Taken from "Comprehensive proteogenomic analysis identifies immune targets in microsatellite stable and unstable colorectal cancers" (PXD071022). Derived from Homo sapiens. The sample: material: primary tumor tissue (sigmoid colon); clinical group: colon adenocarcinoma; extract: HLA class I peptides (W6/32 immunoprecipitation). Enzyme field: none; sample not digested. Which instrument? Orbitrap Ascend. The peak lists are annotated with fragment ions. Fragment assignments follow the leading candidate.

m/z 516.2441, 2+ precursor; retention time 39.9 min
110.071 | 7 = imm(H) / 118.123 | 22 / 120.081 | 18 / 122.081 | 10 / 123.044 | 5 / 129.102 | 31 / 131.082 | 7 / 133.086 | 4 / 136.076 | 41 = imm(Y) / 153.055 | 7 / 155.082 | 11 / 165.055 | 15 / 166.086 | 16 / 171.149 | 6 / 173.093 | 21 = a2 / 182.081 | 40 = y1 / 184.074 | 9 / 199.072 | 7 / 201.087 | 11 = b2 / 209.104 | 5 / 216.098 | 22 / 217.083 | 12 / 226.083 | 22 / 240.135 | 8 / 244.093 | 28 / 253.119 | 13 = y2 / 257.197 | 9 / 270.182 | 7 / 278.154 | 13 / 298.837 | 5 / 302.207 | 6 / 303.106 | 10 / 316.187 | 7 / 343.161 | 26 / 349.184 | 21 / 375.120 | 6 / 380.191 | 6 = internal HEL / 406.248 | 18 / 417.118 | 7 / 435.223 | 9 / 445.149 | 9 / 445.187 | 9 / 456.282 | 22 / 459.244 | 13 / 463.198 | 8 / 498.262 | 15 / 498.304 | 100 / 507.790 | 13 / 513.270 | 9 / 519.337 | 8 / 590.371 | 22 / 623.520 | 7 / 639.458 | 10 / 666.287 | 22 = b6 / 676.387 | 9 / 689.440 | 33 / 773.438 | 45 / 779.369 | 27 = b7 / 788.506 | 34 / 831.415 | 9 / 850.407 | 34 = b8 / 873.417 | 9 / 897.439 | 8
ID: AEQAHELAY (0.98)
Mods: none | Chemical formula: C45H66N12O16 | Theoretical neutral mass: 1030.4720 Da | Explained intensity: 22% | Bonds covered: 4 of 8 | Protein: Protein phosphatase PTC7 homolog (PPTC7, Q8NI37) | Taxon: Homo sapiens | Precursor neutral mass: 1030.474 Da | Residues whose order the peaks leave open: A1-E2, Q3-E6
Likely also present: NEVVAIKKM (2+), giving b2 244.093, y2 278.154, b3 343.161, y3 406.248, b5 513.270, y4 519.337, y5 590.371, y6 689.440, y7 788.506